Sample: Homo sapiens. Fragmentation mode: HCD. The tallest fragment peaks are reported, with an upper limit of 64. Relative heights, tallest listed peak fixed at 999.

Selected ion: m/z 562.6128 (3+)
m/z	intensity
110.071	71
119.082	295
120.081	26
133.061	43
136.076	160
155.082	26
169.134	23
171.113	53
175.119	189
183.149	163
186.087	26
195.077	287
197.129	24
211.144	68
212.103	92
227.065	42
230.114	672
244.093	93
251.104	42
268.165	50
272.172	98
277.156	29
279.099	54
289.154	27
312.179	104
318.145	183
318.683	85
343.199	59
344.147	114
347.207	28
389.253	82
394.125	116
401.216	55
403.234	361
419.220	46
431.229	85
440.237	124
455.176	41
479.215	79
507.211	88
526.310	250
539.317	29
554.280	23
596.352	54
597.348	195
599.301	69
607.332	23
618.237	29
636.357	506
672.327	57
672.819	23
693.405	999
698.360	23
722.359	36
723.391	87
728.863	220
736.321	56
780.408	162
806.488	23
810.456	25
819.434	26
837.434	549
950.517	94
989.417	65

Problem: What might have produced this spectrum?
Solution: TQLDDYLGGSPVQHR
Confidence: 99%

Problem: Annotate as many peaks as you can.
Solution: imm. H (110.07) | imm. Y (136.08) | internal PV-CO (169.13) | internal LG (171.11) | y1 (175.12) | internal PV (197.13) | b2-H2O (212.10) | b2 (230.11) | internal DY-CO (251.10) | internal YL (277.16) | internal DY (279.10) | y2 (312.18) | y5++ (318.68) | b3 (343.20) | internal LDD (344.15) | internal DDY (394.13) | y8++ (419.22) | y3 (440.24) | internal LDDY (507.21) | y5 (636.36) | y12++ (672.33) | y6 (723.39) | y13++ (728.86) | b6 (736.32) | y7 (780.41) | y8 (837.43) | y9 (950.52)

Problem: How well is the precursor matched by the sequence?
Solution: With a calculated m/z of 562.6129, the error comes to -0.2 ppm.

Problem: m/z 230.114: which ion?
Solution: m/z 230.114 is due to b2, that is, the first 2 residues (TQ), charge 1+.

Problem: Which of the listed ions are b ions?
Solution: b2, b3 and b6.